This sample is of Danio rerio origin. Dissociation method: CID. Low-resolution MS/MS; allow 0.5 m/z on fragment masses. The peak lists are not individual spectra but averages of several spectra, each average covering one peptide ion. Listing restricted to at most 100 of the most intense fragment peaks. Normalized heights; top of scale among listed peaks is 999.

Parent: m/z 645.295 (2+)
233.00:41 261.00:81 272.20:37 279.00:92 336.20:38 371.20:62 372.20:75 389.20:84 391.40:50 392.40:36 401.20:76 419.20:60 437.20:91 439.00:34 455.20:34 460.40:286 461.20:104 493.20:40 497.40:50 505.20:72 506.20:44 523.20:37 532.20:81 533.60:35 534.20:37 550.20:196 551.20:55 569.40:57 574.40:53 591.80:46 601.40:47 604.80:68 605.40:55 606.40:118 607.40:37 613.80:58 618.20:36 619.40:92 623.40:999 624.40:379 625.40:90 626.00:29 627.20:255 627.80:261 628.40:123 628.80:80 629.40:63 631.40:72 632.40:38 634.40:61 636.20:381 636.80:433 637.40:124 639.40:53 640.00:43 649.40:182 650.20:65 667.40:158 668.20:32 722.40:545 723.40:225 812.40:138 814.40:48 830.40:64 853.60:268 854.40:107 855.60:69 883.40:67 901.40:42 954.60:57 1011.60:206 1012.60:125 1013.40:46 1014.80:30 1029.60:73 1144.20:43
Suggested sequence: YDGTMVYAQNK (confidence 99%)
Mods: none
Monoisotopic mass: 1288.5758 Da
Intensity explained: 63%
Cleavages seen: 8 of 10
Residues the ladder does not order: Y1-D2, N10-K11
Ion assignments:
mz,ion
261.00,y2 or b2-H2O
279.00,b2
336.20,b3
371.20,y3-H2O
372.20,y3-NH3
389.20,y3
419.20,b4-H2O
437.20,b4
460.40,y4
461.20,y4 13C
550.20,b5-H2O
551.20,b5-H2O 13C
606.40,y5-NH3
607.40,y5-NH3 13C
623.40,y5
624.40,y5 13C
636.20,precursor-H2O^2+
639.40,a6
649.40,b6-H2O
667.40,b6
722.40,y6
723.40,y6 13C
812.40,b7-H2O
830.40,b7
853.60,y7
854.40,y7 13C
883.40,b8-H2O
901.40,b8
954.60,y8
1011.60,y9
1012.60,y9 13C
1029.60,b9